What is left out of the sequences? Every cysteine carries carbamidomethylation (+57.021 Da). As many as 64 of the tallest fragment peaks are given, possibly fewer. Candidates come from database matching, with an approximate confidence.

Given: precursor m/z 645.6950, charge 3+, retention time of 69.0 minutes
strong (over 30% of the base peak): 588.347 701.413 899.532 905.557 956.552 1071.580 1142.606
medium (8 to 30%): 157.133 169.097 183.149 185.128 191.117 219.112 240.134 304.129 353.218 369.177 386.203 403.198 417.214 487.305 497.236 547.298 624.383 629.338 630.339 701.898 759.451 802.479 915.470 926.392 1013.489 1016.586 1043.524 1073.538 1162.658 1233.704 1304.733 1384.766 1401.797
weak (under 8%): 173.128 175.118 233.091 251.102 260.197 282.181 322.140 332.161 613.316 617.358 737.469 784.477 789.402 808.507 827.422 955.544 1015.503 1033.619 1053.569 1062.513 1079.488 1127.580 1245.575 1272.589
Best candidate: IAYSVPAAEQPAIHQVIK
Reliability: 99%
Formula: C89H143N23O25
Error: +0.3 ppm
Intensity explained: 39%
Bond coverage: 11 of 17
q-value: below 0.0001
Observed mass: 1934.063 Da
Interpreted peaks: 157.133 [a2] | 185.128 [b2] | 240.134 [int. PAA] | 260.197 [y2] | 282.181 [int. PAI] | 304.129 [int. AYS-H2O] | 322.140 [int. AYS] | 369.177 [int. PAAE] | 417.214 [b4-H2O] | 497.236 [int. PAAEQ] | 547.298 [int. PAIHQ] | 617.358 [y11 2+] | 624.383 [y5] | 737.469 [y6] | 808.507 [y7] | 905.557 [y8] | 1013.489 [b10-NH3] | 1016.586 [y9-NH3] | 1033.619 [y9] | 1127.580 [b11] | 1162.658 [y10] | 1233.704 [y11] | 1304.733 [y12] | 1384.766 [y13-NH3] | 1401.797 [y13]

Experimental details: Spermatostyles microdissected from seminal vesicles, sperm removed, solubilised in Laemmli buffer, separated by SDS-PAGE into 4 slices, in-gel trypsin digestion; nanoLC C18 90 min gradient on Orbitrap Fusion Lumos, data-dependent top-20 CID MS/MS. Conditions of this sample: organism: Cuerna striata; material: spermatostyles (pooled from several males); extract: SDS-PAGE gel slice, in-gel tryptic digest; fraction: gel slice 3. Proteins were digested with trypsin. The mass spectrometer used for acquisition was Orbitrap Fusion Lumos.